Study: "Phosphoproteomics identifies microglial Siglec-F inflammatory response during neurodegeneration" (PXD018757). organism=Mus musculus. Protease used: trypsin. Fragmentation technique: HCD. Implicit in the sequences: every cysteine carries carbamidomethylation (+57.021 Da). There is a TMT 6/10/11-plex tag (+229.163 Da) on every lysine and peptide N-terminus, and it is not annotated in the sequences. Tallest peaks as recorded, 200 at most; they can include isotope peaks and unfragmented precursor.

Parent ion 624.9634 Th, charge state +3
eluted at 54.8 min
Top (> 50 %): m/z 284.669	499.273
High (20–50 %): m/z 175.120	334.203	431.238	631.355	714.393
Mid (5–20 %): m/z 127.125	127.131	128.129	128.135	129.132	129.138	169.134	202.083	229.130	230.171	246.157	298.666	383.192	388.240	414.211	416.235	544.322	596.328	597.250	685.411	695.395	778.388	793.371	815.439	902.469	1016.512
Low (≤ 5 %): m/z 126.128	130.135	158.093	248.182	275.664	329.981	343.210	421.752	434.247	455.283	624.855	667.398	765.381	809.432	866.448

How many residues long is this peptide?
The peptide is 15 residues long.

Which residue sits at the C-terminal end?
Arginine (R)

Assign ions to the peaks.
175.120 y1+ +R; 246.157 y2+ +A; 431.238 y4+ +GQ; 544.322 y5+ +I; 631.355 y6+ +S; 778.388 y7+ +M(ox); 416.235 b2+ +GE; 597.250 b3+ +T(ph); 793.371 b5+ +PV; 158.093 y1-NH3+; 229.130 y2-NH3+; 414.211 y4-NH3+; 714.393 y7-CH4SO+; 815.439 y8-CH4SO+; 902.469 y9-CH4SO+; 1016.512 y10-CH4SO+; 499.273 b3-H3PO4+; 596.328 b4-H3PO4+; 695.395 b5-H3PO4+; 809.432 b6-H3PO4+; 388.240 a2+; 765.381 a5+; 202.083 internal NS; 230.171 tag ion; 126.128 reporter ion; 127.125 reporter ion; 127.131 reporter ion; 128.129 reporter ion; 128.135 reporter ion; 129.132 reporter ion; 129.138 reporter ion; 130.135 reporter ion

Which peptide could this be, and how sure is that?
1) GET(ph)PVNSTM(ox)SIGQAR | 0.99

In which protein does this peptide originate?
Guanine nucleotide-binding protein G(I)/G(S)/G(O) subunit gamma-3 (Gng3, P63216), residues 3 to 17.

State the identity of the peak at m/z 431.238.
The ion y4+ gives the peak at m/z 431.238; it corresponds to the last 4 residues (GQAR), charge 1+.

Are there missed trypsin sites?
Missed cleavages: none.